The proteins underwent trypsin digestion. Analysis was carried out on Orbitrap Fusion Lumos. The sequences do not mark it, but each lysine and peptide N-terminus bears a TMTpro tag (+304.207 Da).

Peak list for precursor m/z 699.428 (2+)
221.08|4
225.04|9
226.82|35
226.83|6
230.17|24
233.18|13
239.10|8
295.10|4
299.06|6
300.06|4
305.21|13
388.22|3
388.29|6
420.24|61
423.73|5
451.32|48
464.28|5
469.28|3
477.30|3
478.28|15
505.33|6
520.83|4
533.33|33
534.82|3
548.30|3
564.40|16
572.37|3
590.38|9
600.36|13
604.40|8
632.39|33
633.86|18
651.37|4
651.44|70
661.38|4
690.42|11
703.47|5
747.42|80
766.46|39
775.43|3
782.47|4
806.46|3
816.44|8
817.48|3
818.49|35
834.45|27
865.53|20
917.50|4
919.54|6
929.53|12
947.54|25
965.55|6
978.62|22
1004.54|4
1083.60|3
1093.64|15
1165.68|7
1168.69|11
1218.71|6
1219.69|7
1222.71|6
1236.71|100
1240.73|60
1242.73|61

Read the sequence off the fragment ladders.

The precursor m/z of 699.428 at charge 2+ translates to a neutral mass of 1396.841 Da.

y-ion ladder, read starting at the C-terminus, from H2O plus a proton (19.018):
y1 451.32: +432.30 = K(+304.21)
y2 564.40: +113.08 = L/I
y3 651.44: +87.04 = S
y4 766.46: +115.02 = D
y5 865.53: +99.07 = V
y6 978.62: +113.09 = L/I
Beyond the last y ion, up to the whole peptide (MH+): 419.23 = D with the terminal +304.21

b series (read from the N-terminus; start 1.007, a proton):
b1 420.24: +419.23 = D with the terminal +304.21
b2 533.33: +113.09 = L/I
b3 632.39: +99.06 = V
b4 747.42: +115.03 = D
b5 834.45: +87.03 = S
b6 947.54: +113.09 = L/I
From the final b ion to the whole peptide (MH+ minus water): 432.30 = K(+304.21)

Match: DLVDSLK, calculated mass 1396.842 Da. These steps cannot tell L from I.

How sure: confident
Identified fragments:
intact tag	305.21
b1	420.24
y1	451.32
a2	505.33
b2	533.33
y2	564.40
a3	604.40
b3	632.39
y3	651.44
parent-H2O 2+	690.42
b4	747.42
y4	766.46
a5	806.46
b5-H2O	816.44
b5	834.45
y5	865.53
a6	919.54
b6-H2O	929.53
b6	947.54
y6	978.62